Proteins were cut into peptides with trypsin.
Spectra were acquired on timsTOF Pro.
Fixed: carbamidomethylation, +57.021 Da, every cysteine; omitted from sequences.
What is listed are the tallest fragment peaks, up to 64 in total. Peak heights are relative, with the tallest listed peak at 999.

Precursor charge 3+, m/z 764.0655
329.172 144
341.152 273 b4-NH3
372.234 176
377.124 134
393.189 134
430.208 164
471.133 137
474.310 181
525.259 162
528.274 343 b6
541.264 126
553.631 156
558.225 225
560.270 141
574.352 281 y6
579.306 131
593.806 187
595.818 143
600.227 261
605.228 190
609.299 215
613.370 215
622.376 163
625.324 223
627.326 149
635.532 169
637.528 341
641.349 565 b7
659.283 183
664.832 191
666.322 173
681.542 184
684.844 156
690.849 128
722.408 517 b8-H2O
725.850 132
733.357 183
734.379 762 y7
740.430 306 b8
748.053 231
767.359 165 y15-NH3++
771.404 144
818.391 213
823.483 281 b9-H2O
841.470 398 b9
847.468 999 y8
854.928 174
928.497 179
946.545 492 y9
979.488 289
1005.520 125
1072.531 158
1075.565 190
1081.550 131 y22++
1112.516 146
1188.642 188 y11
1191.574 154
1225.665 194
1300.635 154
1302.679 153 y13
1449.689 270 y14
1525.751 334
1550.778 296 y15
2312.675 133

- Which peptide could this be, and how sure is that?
  * QATGAVLVTM(ox)GGNQVLCTVVGAK (99%)

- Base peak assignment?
  The peak at m/z 847.468 is the ion y8, which here means the last 8 residues (LCTVVGAK), charge 1+.

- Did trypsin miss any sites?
  No, none.

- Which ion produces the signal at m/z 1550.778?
  The peak at m/z 1550.778 is y15: the last 15 residues (TMGGNQVLCTVVGAK), charge 1+.